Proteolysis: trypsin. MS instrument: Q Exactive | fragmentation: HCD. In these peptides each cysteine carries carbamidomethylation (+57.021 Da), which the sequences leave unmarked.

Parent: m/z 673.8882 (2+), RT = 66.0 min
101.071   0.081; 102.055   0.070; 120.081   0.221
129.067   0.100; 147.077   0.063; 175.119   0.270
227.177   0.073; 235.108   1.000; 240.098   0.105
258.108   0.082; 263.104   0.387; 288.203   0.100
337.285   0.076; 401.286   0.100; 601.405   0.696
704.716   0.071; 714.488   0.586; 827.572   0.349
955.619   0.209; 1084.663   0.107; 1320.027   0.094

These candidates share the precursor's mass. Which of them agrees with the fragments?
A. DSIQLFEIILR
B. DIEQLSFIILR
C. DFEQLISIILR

Final answer: C, DFEQLISIILR. Counting the matched b and y ions gives 3 for A, 3 for B and 9 for C.

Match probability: 0.99
Peaks accounted for:
immonium Q 101.071
immonium E 102.055
immonium F 120.081
y1+ 175.119
int. LI 227.177
a2+ 235.108
int. EQ-H2O 240.098
int. EQ 258.108
b2+ 263.104
y2+ 288.203
y3+ 401.286
y5+ 601.405
y6+ 714.488
y7+ 827.572
y8+ 955.619
y9+ 1084.663